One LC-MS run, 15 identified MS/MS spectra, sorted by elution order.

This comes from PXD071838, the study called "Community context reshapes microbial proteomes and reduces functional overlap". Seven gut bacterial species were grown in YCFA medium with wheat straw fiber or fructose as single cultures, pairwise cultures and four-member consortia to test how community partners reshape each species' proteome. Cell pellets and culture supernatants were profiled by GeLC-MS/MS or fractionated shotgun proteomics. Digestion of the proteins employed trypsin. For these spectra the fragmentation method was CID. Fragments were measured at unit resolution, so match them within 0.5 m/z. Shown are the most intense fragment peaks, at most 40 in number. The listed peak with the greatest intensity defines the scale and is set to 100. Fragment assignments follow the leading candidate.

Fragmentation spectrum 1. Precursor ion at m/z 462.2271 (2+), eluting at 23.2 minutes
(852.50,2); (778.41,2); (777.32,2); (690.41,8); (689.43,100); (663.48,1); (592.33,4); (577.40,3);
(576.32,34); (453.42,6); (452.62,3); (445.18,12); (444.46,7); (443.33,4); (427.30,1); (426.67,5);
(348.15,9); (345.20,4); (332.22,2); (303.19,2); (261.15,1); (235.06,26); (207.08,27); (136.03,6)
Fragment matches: {"y2": 261.15, "y3": 332.22, "y5": 576.32, "y6": 689.43, "y6^2+": 345.20, "y7": 852.50, "y7^2+": 426.67, "b2": 235.06, "b3": 348.15, "b5": 592.33, "b7": 777.32, "y4-H2O": 443.33, "b4-H2O": 445.18, "a2": 207.08, "precursor-H2O^2+": 453.42, "immonium Y": 136.03, "y5 isotope": 577.40, "y6 isotope": 690.41}
Rank 1: AYIDEANK
Estimated confidence: 99%
Alternative assignments: -
Share of listed intensity explained: 94%
Cleavages seen: 6 of 7

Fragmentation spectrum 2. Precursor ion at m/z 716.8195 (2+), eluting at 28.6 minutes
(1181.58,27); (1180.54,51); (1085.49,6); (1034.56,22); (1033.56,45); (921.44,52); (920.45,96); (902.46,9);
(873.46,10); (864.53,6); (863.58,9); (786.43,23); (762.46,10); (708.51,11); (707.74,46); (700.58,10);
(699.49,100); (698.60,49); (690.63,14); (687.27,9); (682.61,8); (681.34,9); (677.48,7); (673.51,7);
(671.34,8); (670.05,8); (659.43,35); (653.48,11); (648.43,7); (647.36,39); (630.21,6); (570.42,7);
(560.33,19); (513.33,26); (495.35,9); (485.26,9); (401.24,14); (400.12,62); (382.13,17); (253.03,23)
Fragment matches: {"y5": 560.33, "y6": 647.36, "y7": 762.46, "y8": 863.58, "y9": 920.45, "y10": 1033.56, "y11": 1180.54, "y12^2+": 659.43, "b2": 253.03, "b3": 400.12, "b4": 513.33, "b5": 570.42, "b6": 671.34, "b7": 786.43, "b8": 873.46, "b10": 1085.49, "y6-NH3": 630.21, "y9-H2O": 902.46, "b3-H2O": 382.13, "b4-H2O": 495.35, "b6-H2O": 653.48, "a4": 485.26, "precursor-H2O^2+": 707.74, "b3 isotope": 401.24, "y6 isotope": 648.43, "y8 isotope": 864.53, "y9 isotope": 921.44, "y10 isotope": 1034.56}
Rank 1: DHFIGTDSPDNSK
Estimated confidence: 99%
Alternative assignments: -
Share of listed intensity explained: 72%
Cleavages seen: 9 of 12

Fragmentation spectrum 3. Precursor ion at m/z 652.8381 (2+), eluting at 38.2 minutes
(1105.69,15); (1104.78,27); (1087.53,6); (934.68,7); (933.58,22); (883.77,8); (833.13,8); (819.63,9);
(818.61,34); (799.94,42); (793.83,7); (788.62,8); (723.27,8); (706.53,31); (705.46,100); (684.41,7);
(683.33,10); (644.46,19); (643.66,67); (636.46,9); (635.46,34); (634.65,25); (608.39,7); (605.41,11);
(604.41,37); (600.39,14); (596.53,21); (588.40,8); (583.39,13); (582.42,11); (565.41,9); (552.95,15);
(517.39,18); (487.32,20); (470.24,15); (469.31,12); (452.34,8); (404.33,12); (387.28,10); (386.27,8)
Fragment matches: {"y3": 404.33, "y4": 517.39, "y5": 604.41, "y6": 705.46, "y7": 818.61, "y8": 933.58, "y10": 1104.78, "y10^2+": 552.95, "y11^2+": 596.53, "b5": 487.32, "b6": 600.39, "b8": 788.62, "y3-H2O": 386.27, "y3-NH3": 387.28, "y10-NH3": 1087.53, "b5-H2O": 469.31, "b5-NH3": 470.24, "b6-H2O": 582.42, "b6-NH3": 583.39, "b7-H2O": 683.33, "precursor-H2O^2+": 643.66, "y5 isotope": 605.41, "y6 isotope": 706.53, "y7 isotope": 819.63, "y8 isotope": 934.68, "y10 isotope": 1105.69}
Rank 1: LSGNDITSIQEK
Estimated confidence: 99%
Alternative assignments: -
Share of listed intensity explained: 74%
Cleavages seen: 8 of 11

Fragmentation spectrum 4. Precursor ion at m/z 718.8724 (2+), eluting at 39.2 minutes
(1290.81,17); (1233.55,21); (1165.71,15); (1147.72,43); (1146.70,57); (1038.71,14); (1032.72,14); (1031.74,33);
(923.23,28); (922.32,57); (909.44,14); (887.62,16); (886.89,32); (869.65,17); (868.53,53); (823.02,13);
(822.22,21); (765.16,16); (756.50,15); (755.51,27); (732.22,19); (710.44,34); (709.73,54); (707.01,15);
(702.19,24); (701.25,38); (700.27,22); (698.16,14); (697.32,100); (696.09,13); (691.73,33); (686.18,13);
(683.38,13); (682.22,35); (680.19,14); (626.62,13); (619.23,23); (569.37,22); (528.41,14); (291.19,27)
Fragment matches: {"y3": 291.19, "y5": 569.37, "y6": 682.22, "y9": 909.44, "y10": 1038.71, "b4": 528.41, "b7": 755.51, "b8": 868.53, "b9": 1031.74, "b10": 1146.70, "b11": 1233.55, "b12": 1290.81, "precursor-H2O^2+": 709.73, "y6 isotope": 683.38, "b7 isotope": 756.50, "b8 isotope": 869.65, "b9 isotope": 1032.72, "b10 isotope": 1147.72}
Rank 1: RLEEVGALYDSGK
Estimated confidence: 99%
Alternative assignments: -
Share of listed intensity explained: 46%
Cleavages seen: 8 of 12

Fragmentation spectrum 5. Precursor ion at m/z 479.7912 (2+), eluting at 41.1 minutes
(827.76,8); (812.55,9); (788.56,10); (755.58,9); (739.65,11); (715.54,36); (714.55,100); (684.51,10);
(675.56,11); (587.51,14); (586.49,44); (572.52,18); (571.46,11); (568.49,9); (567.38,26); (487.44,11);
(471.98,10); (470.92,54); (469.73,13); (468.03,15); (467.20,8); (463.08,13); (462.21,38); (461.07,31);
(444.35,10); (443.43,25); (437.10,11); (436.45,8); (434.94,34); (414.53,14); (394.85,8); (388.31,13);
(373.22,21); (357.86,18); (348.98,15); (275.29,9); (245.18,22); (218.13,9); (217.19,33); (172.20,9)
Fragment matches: {"y2": 275.29, "y3": 388.31, "y4": 487.44, "y5": 586.49, "y6": 714.55, "y6^2+": 357.86, "y7": 827.76, "y7^2+": 414.53, "b2": 245.18, "b3": 373.22, "b5": 571.46, "b6": 684.51, "b7": 812.55, "a2": 217.19, "precursor-H2O^2+": 470.92, "y5 isotope": 587.51, "y6 isotope": 715.54}
Rank 1: MLQVVLQK
Estimated confidence: 99%
Alternative assignments: -
Share of listed intensity explained: 55%
Cleavages seen: 7 of 7

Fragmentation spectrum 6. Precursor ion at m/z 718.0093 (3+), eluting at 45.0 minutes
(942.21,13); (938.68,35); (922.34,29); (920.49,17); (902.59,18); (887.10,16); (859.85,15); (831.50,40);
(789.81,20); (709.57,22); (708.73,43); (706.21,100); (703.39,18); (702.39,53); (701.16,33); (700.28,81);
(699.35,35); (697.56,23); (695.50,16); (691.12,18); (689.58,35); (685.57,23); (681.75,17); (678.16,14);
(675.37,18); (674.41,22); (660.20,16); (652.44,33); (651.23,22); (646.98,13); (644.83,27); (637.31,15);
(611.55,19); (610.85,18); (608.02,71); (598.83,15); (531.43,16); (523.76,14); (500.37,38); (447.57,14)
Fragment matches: {"y4": 500.37, "y6": 702.39, "y7": 831.50, "y11^2+": 608.02, "y12^2+": 689.58, "y14^2+": 789.81, "b9": 938.68, "b12^2+": 610.85, "b9-H2O": 920.49, "b13-H2O^2+": 652.44, "y6 isotope": 703.39}
Rank 1: TTLTGTISYPANTESDPNNR
Estimated confidence: 90%
Alternative assignments: -
Share of listed intensity explained: 34%
Cleavages seen: 7 of 19

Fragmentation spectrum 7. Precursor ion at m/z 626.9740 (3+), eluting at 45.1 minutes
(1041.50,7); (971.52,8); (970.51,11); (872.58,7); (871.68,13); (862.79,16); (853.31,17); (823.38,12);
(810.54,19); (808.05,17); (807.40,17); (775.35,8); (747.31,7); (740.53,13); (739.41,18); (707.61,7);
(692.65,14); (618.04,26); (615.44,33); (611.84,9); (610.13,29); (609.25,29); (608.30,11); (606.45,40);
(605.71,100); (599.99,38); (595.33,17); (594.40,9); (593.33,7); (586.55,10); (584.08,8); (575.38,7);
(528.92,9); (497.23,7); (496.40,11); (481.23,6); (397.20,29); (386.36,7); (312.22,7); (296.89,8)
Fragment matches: {"y2": 312.22, "y4": 496.40, "y6": 739.41, "y7": 810.54, "y9^2+": 528.92, "y10^2+": 586.55, "y14^2+": 807.40, "y15^2+": 871.68, "b5": 595.33, "b7": 823.38, "b8": 970.51, "b15^2+": 853.31, "y5-NH3": 608.30, "b14-H2O^2+": 775.35, "y12^2+ or b12^2+": 692.65, "b8 isotope": 971.52}
Rank 1: HQTEVIDM[Oxidation]VANEAIHR
Estimated confidence: 99%
Alternative assignments: -
Share of listed intensity explained: 30%
Cleavages seen: 11 of 15

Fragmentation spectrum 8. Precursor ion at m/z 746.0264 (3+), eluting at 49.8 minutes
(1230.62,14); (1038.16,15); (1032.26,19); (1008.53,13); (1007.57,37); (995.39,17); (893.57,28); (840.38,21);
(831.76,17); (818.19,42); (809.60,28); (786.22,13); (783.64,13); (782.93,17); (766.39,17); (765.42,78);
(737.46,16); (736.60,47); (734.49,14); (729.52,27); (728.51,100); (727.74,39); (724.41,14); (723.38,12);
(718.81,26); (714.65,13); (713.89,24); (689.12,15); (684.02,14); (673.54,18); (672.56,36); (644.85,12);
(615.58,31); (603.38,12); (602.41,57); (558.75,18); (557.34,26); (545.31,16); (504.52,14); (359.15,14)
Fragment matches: {"y5": 545.31, "y6": 602.41, "y7": 765.42, "y8": 893.57, "y9": 1007.57, "y9^2+": 504.52, "y13^2+": 734.49, "y14^2+": 782.93, "y15^2+": 840.38, "b6": 557.34, "b11^2+": 558.75, "b12^2+": 615.58, "b13^2+": 672.56, "b14^2+": 736.60, "b15^2+": 818.19, "y6 isotope": 603.38, "y7 isotope": 766.39, "y9 isotope": 1008.53}
Rank 1: SKGNAVDPM[Oxidation]EALNQYGADAIR
Estimated confidence: 99%
Alternative assignments: -
Share of listed intensity explained: 52%
Cleavages seen: 9 of 20

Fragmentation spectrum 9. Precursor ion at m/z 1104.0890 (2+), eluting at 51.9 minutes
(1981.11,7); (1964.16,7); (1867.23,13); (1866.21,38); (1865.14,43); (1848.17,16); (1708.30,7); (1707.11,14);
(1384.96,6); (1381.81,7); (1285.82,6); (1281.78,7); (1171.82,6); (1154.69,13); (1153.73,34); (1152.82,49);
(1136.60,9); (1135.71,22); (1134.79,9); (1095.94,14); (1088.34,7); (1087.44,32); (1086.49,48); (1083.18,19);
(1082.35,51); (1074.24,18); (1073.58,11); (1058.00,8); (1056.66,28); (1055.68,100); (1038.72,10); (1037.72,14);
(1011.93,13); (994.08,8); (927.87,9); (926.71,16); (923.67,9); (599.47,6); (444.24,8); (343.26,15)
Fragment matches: {"y4": 444.24, "y9": 926.71, "y10": 1055.68, "y16": 1707.11, "y18": 1865.14, "b3": 343.26, "b9": 923.67, "b10": 1037.72, "b11": 1152.82, "b12": 1281.78, "y18-NH3": 1848.17, "b11-H2O": 1134.79, "b11-NH3": 1135.71, "y9 isotope": 927.87, "y10 isotope": 1056.66, "b11-NH3 isotope": 1136.60, "b11 isotope": 1153.73, "y16 isotope": 1708.30, "y18 isotope": 1866.21}
Rank 1: RADGTPLIVNDEVAIQAAPTR
Estimated confidence: 90%
Alternative assignments: -
Share of listed intensity explained: 59%
Cleavages seen: 7 of 20

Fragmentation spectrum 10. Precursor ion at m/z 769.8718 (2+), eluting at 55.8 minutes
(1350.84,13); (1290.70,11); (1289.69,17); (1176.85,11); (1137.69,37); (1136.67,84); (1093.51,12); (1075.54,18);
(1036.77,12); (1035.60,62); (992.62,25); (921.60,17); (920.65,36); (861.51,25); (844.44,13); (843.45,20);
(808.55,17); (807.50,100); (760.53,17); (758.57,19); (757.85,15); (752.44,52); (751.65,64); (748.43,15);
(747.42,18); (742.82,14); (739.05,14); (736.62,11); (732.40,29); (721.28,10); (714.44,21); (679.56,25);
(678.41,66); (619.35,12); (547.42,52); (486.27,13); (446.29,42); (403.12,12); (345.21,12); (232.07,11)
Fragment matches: {"y3": 345.21, "y4": 446.29, "y5": 547.42, "y6": 678.41, "y7": 807.50, "y8": 920.65, "y9": 1035.60, "y10": 1136.67, "y12": 1350.84, "b6": 619.35, "b7": 732.40, "b8": 861.51, "b9": 992.62, "b10": 1093.51, "b5-H2O": 486.27, "b7-H2O": 714.44, "b8-H2O": 843.45, "b10-H2O": 1075.54, "b12-H2O": 1289.69, "y6 isotope": 679.56, "y7 isotope": 808.55, "b8-H2O isotope": 844.44, "y8 isotope": 921.60, "y9 isotope": 1036.77, "y10 isotope": 1137.69, "b12-H2O isotope": 1290.70}
Rank 1: TSDVTDLEMTTIGR
Estimated confidence: 99%
Alternative assignments: -
Share of listed intensity explained: 74%
Cleavages seen: 9 of 13

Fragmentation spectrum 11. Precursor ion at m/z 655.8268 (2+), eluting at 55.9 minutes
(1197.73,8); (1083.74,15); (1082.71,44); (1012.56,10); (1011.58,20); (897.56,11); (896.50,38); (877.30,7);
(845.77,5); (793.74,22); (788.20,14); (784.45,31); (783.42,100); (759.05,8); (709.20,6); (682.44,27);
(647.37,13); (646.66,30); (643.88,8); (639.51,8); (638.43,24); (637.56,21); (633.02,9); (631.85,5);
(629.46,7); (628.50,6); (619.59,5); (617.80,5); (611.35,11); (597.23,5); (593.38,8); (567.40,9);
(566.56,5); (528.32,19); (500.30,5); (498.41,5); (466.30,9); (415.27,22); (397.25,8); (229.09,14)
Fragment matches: {"y4": 466.30, "y5": 567.40, "y6": 682.44, "y7": 783.42, "y8": 896.50, "y9": 1011.58, "y10": 1082.71, "y11": 1197.73, "b2": 229.09, "b4": 415.27, "b5": 528.32, "b6": 629.46, "b4-H2O": 397.25, "b6-H2O": 611.35, "a5": 500.30, "precursor-H2O^2+": 646.66, "y7 isotope": 784.45, "y8 isotope": 897.56, "y9 isotope": 1012.56, "y10 isotope": 1083.74}
Rank 1: IDADLTDTFTAK
Estimated confidence: 99%
Alternative assignments: -
Share of listed intensity explained: 70%
Cleavages seen: 8 of 11

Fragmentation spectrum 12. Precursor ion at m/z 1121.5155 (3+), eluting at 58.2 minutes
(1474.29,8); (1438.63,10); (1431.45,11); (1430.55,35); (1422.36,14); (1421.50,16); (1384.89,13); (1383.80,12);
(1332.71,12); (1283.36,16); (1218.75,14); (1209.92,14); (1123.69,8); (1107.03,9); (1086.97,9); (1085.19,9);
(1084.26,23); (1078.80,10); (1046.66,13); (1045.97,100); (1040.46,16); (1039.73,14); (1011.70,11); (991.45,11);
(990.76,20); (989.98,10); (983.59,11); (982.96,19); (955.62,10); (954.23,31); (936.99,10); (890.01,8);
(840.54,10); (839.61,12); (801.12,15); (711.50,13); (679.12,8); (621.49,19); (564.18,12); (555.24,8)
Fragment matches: {"y5": 555.24, "y7": 711.50, "y8": 839.61, "y13^2+": 679.12, "y15^2+": 801.12, "y18^2+": 990.76, "y22^2+": 1218.75, "y26^2+": 1430.55, "y27^3+": 982.96, "y29^3+": 1045.97, "y30^3+": 1084.26, "b13": 1383.80, "y26^3+ or y9": 954.23}
Rank 1: IDSTSPVVKDIEVTYDEDDDGDDKGVSGTYK
Estimated confidence: 90%
Alternative assignments: -
Share of listed intensity explained: 50%
Cleavages seen: 11 of 30

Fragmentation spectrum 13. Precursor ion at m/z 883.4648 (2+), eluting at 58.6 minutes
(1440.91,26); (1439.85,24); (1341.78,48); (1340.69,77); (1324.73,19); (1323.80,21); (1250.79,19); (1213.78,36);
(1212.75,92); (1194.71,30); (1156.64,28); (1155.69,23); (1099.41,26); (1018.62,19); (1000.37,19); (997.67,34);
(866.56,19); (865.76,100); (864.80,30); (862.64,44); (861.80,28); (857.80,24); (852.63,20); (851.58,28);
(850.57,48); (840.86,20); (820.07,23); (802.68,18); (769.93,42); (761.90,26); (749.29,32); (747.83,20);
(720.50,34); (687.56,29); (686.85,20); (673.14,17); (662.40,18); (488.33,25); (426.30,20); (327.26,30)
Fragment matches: {"y6": 687.56, "y7": 850.57, "y8": 997.67, "y10": 1155.69, "y11": 1212.75, "y12": 1340.69, "y13": 1439.85, "y13^2+": 720.50, "y14^2+": 769.93, "b3": 327.26, "b4": 426.30, "y11-H2O": 1194.71, "y12-NH3": 1323.80, "y7 isotope": 851.58, "y11 isotope": 1213.78, "y12-NH3 isotope": 1324.73, "y12 isotope": 1341.78, "y13 isotope": 1440.91}
Rank 1: NIVVQGGTFYNDAVLR
Estimated confidence: 99%
Alternative assignments: -
Share of listed intensity explained: 53%
Cleavages seen: 8 of 15

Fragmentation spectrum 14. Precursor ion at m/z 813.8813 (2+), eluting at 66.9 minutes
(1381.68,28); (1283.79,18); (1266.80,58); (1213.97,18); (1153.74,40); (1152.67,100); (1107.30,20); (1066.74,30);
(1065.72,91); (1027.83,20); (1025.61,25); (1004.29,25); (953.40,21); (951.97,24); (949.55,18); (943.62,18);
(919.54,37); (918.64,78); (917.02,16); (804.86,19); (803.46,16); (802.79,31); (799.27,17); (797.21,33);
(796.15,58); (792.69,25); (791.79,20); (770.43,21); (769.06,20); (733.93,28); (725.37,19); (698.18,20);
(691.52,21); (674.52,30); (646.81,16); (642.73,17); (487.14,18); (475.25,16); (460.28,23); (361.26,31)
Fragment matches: {"y3": 361.26, "y4": 460.28, "y6": 674.52, "y7": 803.46, "y8": 918.64, "y9": 1065.72, "y10": 1152.67, "y11": 1283.79, "y11^2+": 642.73, "b4": 475.25, "b8": 953.40, "b12": 1381.68, "precursor-H2O^2+": 804.86, "y8 isotope": 919.54, "y9 isotope": 1066.74, "y10 isotope": 1153.74}
Rank 1: VDEMSFDETLVDVK
Estimated confidence: 99%
Alternative assignments: -
Share of listed intensity explained: 50%
Cleavages seen: 9 of 13

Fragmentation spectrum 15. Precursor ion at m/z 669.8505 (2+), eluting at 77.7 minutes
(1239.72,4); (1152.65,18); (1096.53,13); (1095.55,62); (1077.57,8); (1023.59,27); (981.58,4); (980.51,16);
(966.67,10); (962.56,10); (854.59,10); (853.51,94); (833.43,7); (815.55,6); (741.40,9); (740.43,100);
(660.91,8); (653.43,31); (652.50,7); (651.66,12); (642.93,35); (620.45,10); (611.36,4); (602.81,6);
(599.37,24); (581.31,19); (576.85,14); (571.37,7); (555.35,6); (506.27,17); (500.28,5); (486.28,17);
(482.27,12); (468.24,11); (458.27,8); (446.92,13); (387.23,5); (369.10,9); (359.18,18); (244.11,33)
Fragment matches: {"y2": 244.11, "y3": 359.18, "y4": 506.27, "y5": 653.43, "y6": 740.43, "y7": 853.51, "y8": 966.67, "y9": 1023.59, "y10": 1152.65, "y10^2+": 576.85, "y11": 1239.72, "y11^2+": 620.45, "b5": 486.28, "b6": 599.37, "b8": 833.43, "b9": 980.51, "b10": 1095.55, "y11-H2O^2+": 611.36, "b5-H2O": 468.24, "b6-H2O": 581.31, "b8-H2O": 815.55, "b9-H2O": 962.56, "b10-H2O": 1077.57, "a5": 458.27, "a6": 571.37, "precursor-H2O^2+": 660.91, "y6 isotope": 741.40, "y7 isotope": 854.59, "b9 isotope": 981.58, "b10 isotope": 1096.53}
Rank 1: VSEGLLSFFDPK
Estimated confidence: 99%
Alternative assignments: -
Share of listed intensity explained: 85%
Cleavages seen: 10 of 11